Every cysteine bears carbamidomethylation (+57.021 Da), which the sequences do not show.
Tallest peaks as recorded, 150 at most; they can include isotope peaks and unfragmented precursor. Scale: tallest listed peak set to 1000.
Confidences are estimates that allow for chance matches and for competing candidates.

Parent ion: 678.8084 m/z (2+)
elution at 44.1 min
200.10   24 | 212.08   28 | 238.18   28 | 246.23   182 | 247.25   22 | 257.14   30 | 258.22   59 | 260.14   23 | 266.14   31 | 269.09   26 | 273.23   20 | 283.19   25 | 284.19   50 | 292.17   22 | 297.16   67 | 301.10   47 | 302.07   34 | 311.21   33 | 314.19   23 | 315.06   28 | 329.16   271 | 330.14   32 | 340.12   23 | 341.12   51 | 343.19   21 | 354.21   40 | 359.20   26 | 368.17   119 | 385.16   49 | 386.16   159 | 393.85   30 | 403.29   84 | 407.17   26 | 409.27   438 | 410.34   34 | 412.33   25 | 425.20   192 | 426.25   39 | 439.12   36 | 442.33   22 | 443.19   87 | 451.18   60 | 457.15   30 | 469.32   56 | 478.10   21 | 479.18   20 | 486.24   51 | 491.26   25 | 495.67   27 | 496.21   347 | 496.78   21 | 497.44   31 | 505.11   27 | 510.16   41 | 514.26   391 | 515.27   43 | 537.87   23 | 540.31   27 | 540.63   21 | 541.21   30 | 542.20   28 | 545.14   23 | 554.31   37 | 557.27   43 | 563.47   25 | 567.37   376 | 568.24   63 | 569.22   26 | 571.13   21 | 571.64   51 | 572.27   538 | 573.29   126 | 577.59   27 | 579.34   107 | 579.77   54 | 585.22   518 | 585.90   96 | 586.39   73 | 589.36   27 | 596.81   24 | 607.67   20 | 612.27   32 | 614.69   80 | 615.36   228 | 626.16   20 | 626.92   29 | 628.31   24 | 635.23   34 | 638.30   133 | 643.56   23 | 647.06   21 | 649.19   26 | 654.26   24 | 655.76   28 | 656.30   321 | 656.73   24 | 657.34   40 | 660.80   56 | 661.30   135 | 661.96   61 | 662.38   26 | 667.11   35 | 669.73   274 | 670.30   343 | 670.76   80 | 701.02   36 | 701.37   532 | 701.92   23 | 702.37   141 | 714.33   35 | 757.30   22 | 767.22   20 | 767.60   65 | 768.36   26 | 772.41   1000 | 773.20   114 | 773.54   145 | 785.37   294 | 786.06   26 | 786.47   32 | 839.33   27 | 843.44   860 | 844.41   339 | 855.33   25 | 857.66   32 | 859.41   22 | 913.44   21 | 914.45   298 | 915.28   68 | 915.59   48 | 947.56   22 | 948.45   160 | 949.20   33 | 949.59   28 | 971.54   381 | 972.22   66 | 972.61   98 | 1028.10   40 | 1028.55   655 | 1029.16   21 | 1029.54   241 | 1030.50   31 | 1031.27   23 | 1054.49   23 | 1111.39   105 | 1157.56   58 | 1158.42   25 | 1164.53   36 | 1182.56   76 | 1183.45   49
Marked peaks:
m/z 200.10: b3
m/z 246.23: y2
m/z 311.21: b4-18
m/z 329.16: b4
m/z 368.17: b5-18
m/z 386.16: b5
m/z 409.27: y3
m/z 410.34: y3+i
m/z 425.20: b6-18
m/z 426.25: b6-18+i
m/z 443.19: b6
m/z 496.21: b7-18
m/z 514.26: b7
m/z 515.27: b7+i
m/z 554.31: y4-18
m/z 567.37: b8-18
m/z 568.24: b8-18+i
m/z 572.27: y4
m/z 573.29: y4+i
m/z 579.34: y11^2
m/z 585.22: b8
m/z 638.30: b9-18
m/z 656.30: b9
m/z 670.30: prec-18^2
m/z 701.37: y5
m/z 772.41: y6
m/z 785.37: b10
m/z 843.44: y7
m/z 844.41: y7+i
m/z 914.45: y8
m/z 915.28: y8+i
m/z 948.45: b11
m/z 971.54: y9
m/z 1028.55: y10
m/z 1111.39: b12
m/z 1157.56: y11
m/z 1158.42: y11+i
m/z 1164.53: b13-18
m/z 1182.56: b13
m/z 1183.45: b13+i
Sequence: AGAEGGAAAEYYAR [high]
Precursor mass error: -6.1 ppm | Share of listed intensity explained: 67% | Protein's organism: Prymnesium parvum | Measured neutral mass: 1355.602 Da | Order not fixed by the main ion series: A1-A3

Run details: The sample under study is from Prymnesium parvum. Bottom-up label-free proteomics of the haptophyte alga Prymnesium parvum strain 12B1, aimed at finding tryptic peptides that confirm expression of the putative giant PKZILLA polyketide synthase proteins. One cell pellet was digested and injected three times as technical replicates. Recorded for this sample: strain: 12B1; material: lyophilized cell pellet; extract: tryptic peptides (urea/SDS lysate). enzyme=trypsin. Note that the data were acquired on Orbitrap Fusion with CID fragmentation. Fragment tolerance: 0.5 m/z.